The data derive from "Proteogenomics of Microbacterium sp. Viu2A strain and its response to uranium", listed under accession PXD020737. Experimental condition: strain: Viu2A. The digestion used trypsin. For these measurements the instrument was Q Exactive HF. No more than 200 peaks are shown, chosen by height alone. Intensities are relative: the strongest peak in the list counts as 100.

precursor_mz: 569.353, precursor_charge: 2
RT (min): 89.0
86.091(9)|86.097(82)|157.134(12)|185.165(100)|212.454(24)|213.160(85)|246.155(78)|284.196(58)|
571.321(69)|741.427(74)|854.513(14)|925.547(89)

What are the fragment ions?
86.097 -> Imm-L/I, 185.165 -> a2, 213.160 -> b2, 246.155 -> y2, 284.196 -> b3, 571.321 -> y5, 741.427 -> y7, 854.513 -> y8, 925.547 -> y9

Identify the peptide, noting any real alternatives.
IVALGLPIDAR (confident)